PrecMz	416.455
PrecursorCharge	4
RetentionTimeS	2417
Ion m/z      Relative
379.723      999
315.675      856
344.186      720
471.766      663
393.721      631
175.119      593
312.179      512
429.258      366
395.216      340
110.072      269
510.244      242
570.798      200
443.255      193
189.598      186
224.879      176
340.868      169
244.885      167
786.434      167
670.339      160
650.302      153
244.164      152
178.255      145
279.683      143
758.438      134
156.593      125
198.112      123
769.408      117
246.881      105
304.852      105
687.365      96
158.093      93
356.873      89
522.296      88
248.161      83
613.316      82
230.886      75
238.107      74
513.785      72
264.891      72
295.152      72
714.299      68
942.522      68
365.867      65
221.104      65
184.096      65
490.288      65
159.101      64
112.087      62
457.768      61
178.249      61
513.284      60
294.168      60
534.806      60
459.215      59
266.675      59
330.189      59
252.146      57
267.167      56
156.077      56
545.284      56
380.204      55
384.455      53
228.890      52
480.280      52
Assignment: [+229.1629]-REDGVVGM[+15.9949]DM[+15.9949]HR
How sure: 99%
Mods: a TMT 6/10/11-plex tag on the N-terminus, oxidation on M8 and oxidation on M10; Chemical formula: C63[13C]4H112N21[15N]O23S2; Monoisotopic mass: 1661.7817 Da; Share of listed intensity explained: 57%; Bond coverage: 9 of 11; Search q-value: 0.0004; Neutral mass: 1661.791 Da; Residues whose order the peaks leave open: R1-D3
Assigned peaks:
ion	m/z
imm H	110.072
imm R-NH3	112.087
y2++	156.593
y1-NH3	158.093
y1	175.119
y2-H2O	294.168
y2-NH3	295.152
y2	312.179
b3++	315.675
b4++	344.186
b5++	393.721
y3-CH4SO	395.216
b6++	443.255
y3	459.215
b7++	471.766
y4-CH4SO	510.244
b8++	545.284
b3-NH3	613.316
b4-NH3	670.339
b4	687.365
y6-CH4SO	714.299
a5	758.438
b5-NH3	769.408
b5	786.434
b7	942.522

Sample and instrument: The sample originates from Desulfitobacterium hafniense DCB-2. Sample details: strain: DCB-2; material: cells; extract: OFF-Gel peptide fraction; fraction: 04. Cleavage enzyme: trypsin. Instrument: Orbitrap Fusion Lumos (fragmentation by HCD).